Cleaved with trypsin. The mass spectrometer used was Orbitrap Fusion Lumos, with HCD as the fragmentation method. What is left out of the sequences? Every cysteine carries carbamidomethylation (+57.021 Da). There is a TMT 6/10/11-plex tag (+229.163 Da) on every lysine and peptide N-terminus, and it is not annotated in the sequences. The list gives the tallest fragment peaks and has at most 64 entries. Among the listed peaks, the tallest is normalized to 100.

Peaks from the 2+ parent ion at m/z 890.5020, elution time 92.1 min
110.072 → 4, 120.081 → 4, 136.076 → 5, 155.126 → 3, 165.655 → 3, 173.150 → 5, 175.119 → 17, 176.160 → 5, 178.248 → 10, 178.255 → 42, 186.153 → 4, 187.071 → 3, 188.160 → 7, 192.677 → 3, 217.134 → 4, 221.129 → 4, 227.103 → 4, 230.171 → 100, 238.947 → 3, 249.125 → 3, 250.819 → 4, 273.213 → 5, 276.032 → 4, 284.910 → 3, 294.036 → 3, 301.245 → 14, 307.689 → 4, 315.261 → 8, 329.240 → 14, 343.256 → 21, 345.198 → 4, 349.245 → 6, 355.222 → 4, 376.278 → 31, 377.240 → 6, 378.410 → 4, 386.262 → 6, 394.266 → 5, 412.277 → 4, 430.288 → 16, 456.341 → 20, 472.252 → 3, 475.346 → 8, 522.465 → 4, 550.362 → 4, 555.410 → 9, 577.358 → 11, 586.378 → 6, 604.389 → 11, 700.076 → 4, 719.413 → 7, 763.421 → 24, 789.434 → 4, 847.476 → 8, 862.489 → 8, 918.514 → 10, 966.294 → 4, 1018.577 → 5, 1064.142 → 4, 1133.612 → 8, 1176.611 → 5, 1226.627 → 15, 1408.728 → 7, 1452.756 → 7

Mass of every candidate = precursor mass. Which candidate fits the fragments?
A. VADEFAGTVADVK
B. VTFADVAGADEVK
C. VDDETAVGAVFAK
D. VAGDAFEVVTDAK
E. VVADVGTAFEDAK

Answer: B (VTFADVAGADEVK). Looking at matched b and y ions, we get 3 for A, 12 for B, 2 for C, 2 for D and 2 for E.

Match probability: 0.99
Fragment matches:
- 120.081: imm. F
- 230.171: tag ion
- 301.245: a1
- 329.240: b1
- 376.278: y1
- 412.277: b2-H2O
- 430.288: b2
- 475.346: y2
- 577.358: b3
- 586.378: y3-H2O
- 604.389: y3
- 719.413: y4
- 763.421: b5
- 847.476: y6
- 862.489: b6
- 918.514: y7
- 1176.611: b10